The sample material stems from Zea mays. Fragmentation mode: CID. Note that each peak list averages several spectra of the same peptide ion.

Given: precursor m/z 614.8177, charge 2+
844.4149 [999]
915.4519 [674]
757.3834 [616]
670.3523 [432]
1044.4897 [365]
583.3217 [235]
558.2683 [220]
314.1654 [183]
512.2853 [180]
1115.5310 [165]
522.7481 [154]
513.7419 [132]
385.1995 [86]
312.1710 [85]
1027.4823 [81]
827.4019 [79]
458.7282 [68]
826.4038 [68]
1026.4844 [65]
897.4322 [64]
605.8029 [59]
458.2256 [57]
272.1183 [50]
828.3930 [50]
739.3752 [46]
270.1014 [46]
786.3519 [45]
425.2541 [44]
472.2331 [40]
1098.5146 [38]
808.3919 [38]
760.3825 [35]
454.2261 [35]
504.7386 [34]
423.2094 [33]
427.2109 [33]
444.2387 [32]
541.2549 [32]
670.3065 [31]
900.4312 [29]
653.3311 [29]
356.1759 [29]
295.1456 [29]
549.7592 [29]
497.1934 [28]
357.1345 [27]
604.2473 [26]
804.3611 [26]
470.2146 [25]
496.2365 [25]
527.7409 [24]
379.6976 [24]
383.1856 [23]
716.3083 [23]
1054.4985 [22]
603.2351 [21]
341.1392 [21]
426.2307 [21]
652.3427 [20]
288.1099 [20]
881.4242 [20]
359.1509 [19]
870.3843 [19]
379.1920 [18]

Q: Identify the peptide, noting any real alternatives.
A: LAEASSSASLHR
Assignment confidence: 99%

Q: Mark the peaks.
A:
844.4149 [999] y8
915.4519 [674] y9
757.3834 [616] y7
670.3523 [432] y6
1044.4897 [365] y10
583.3217 [235] y5
558.2683 [220] y11++
314.1654 [183] b3
512.2853 [180] y4
1115.5310 [165] y11
522.7481 [154] y10++
513.7419 [132] y10-H2O++
385.1995 [86] b4
312.1710 [85] y2
1027.4823 [81] y10-H2O 13C
827.4019 [79] unassigned
458.7282 [68] unassigned
826.4038 [68] y8-H2O
1026.4844 [65] y10-H2O
897.4322 [64] y9-H2O
605.8029 [59] precursor-H2O++
458.2256 [57] y9++
272.1183 [50] int AEA
828.3930 [50] unassigned
739.3752 [46] y7-H2O
270.1014 [46] int EAS-H2O
786.3519 [45] b9-H2O
425.2541 [44] y3
472.2331 [40] b5
1098.5146 [38] unassigned
808.3919 [38] unassigned
760.3825 [35] unassigned
454.2261 [35] b5-H2O
504.7386 [34] unassigned
423.2094 [33] unassigned
427.2109 [33] unassigned
444.2387 [32] a5
541.2549 [32] b6-H2O
670.3065 [31] unassigned
900.4312 [29] unassigned
653.3311 [29] y6-NH3
356.1759 [29] unassigned
295.1456 [29] y2-NH3
549.7592 [29] y11-NH3++
497.1934 [28] unassigned
357.1345 [27] unassigned
604.2473 [26] unassigned
804.3611 [26] b9
470.2146 [25] unassigned
496.2365 [25] unassigned
527.7409 [24] unassigned
379.6976 [24] unassigned
383.1856 [23] unassigned
716.3083 [23] unassigned
1054.4985 [22] b11
603.2351 [21] unassigned
341.1392 [21] unassigned
426.2307 [21] unassigned
652.3427 [20] y6-H2O
288.1099 [20] int EAS
881.4242 [20] unassigned
359.1509 [19] int AEAS
870.3843 [19] unassigned
379.1920 [18] y7++